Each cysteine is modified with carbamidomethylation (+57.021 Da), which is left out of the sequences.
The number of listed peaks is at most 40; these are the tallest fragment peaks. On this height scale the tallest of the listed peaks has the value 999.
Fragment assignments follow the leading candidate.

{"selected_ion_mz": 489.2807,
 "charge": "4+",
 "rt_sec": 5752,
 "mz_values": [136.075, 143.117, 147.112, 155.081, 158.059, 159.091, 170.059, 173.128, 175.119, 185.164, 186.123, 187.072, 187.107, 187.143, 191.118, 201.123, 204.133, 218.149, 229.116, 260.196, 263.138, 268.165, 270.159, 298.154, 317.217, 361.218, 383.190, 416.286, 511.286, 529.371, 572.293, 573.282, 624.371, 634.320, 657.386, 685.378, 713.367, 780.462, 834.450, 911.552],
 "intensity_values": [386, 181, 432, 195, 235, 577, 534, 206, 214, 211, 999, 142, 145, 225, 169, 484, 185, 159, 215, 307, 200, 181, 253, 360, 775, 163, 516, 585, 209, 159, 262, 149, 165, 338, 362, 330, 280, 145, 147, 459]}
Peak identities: imm W (159.091); y2 (260.196); internal-PGL (268.165); b2-NH3 (298.154); y3 (317.217); internal-PGLD (383.190); y4 (416.286); y5 (529.371); b13 2+ (713.367); y9 (911.552)
Likeliest peptide: WKEGEATLKPGLDLVGKI, probability 0.90
Monoisotopic mass: 1953.0935 Da
Mass error: +0.1 ppm
Bonds covered: 5 of 17
Precursor neutral mass: 1953.094 Da

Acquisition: The enzyme used for digestion was trypsin. Instrument = Q Exactive Plus; fragmentation = HCD.